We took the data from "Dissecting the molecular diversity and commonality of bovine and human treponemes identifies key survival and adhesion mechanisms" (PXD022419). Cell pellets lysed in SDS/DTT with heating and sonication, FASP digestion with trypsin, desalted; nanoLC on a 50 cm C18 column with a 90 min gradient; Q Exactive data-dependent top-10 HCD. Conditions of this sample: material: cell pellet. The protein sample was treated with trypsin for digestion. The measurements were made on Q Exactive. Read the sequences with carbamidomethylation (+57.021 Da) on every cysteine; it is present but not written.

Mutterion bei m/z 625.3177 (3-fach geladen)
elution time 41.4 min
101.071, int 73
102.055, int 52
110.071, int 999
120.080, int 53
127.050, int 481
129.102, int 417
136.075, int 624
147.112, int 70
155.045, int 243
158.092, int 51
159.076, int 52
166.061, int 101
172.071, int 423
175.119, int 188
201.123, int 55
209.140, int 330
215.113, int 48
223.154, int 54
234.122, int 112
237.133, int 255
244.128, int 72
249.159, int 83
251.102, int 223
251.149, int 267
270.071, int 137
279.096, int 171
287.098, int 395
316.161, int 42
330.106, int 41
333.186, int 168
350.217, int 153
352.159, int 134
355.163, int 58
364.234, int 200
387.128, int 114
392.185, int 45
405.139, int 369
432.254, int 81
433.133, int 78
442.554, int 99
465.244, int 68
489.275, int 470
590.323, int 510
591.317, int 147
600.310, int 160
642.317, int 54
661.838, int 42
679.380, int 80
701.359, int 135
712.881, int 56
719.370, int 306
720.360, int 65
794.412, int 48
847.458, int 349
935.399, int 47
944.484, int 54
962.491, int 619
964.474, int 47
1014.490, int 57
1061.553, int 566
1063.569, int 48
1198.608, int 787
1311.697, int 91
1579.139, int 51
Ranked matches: {"GNDYLLHVDKETGVTGR": "99%"}
Mods: none
Formula: C80H128N24O28
Precursor mass error: -0.9 ppm
Explained intensity: 76%
Cleavages seen: 13 of 16
Source protein: 34 kDa membrane antigen (HMPREF9195_02240, A0AA87NND5)
Residues the ladder does not order: G1-N2, Y4-L5, T15-G16
Fragment matches: E immonium (102.055) | H immonium (110.071) | Y immonium (136.075) | b2-NH3 (155.045) | y1-NH3 (158.092) | internal-TG (159.076) | b2 (172.071) | y1 (175.119) | internal-VT (201.123) | internal-HV-CO (209.140) | y2-NH3 (215.113) | internal-LH-CO (223.154) | internal-HV (237.133) | internal-DK (244.128) | internal-DY-CO (251.102) | internal-LH (251.149) | b3-NH3 (270.071) | internal-DY (279.096) | b3 (287.098) | y3-NH3 (316.161) | y3 (333.186) | internal-LHV (350.217) | internal-HVD (352.159) | internal-LLH (364.234) | y4 (432.254) | b4-NH3 (433.133) | internal-LHVD (465.244) | y5 (489.275) | y6 (590.323) | y7-H2O (701.359) | y7 (719.370) | y8 (847.458) | y9-H2O (944.484) | y9 (962.491) | y10 (1061.553) | y11 (1198.608) | y12 (1311.697)